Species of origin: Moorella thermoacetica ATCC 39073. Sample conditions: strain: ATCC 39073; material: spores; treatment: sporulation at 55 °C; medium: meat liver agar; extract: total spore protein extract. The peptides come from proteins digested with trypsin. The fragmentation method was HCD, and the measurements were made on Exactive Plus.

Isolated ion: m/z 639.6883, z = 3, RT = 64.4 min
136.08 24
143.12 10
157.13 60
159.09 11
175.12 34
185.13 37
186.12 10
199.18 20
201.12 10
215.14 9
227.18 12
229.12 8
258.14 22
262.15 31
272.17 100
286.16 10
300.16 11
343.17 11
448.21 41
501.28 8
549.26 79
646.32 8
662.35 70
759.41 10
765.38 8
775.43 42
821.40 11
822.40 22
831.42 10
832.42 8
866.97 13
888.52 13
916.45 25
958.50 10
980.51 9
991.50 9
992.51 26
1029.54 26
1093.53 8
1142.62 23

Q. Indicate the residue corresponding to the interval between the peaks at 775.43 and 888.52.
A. With a residue mass of 113.08, leucine or isoleucine (L/I) matches the gap of 113.09.

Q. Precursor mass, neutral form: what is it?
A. With 1.00728 as the proton mass, (m/z − 1.00728) × 3 = 1916.043 Da.

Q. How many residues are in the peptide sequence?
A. Peptide length = 18 residues.

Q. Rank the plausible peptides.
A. AIAQTGMKDILILTGESR - 99%

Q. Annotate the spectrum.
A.
a2: 157.13
y1: 175.12
b2: 185.13
int. IL-CO: 199.18
int. DI-CO: 201.12
int. LT: 215.14
int. IL: 227.18
int. DI: 229.12
y2: 262.15
y4: 448.21
y5: 549.26
y6: 662.35
y7: 775.43
y16++: 866.97
y8: 888.52
b9: 916.45
b10: 1029.54
b11: 1142.62

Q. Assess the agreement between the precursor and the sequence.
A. Against the calculated m/z of 639.6873, the error is +1.5 ppm.